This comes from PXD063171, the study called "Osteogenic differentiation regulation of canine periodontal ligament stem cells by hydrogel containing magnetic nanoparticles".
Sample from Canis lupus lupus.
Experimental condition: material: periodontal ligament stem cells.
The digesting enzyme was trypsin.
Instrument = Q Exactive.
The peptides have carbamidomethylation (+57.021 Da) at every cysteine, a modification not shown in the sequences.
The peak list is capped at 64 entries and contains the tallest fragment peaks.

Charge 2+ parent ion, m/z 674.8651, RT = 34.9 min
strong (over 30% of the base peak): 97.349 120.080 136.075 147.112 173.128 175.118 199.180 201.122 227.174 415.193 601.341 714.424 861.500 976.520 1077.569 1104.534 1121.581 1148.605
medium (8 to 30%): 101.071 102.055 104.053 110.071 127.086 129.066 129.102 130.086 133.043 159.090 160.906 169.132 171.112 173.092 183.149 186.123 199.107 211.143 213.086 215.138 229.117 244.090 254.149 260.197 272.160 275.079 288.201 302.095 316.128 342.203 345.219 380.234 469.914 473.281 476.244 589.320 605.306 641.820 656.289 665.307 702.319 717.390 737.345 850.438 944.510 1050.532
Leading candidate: SLATDFIQQGIR
Confidence in the match: secure
Modifications: none; Formula: C59H97N17O19; Calculated mass: 1347.7147 Da; Mass error: +0.7 ppm; Cleavages seen: 10 of 11; Protein's organism: Canis lupus; Stretches of unproven order: S1-L2
Fragment annotation: Imm-Q at 101.071, Imm-F at 120.080, internal GI at 171.112, internal AT at 173.092, a2 at 173.128, y1 at 175.118, b2 at 201.122, b3-H2O at 254.149, b3 at 272.160, y2 at 288.201, y3 at 345.219, y4 at 473.281, y5 at 601.341, y6 at 714.424, y7 at 861.500, y8 at 976.520, y9 at 1077.569, y10 at 1148.605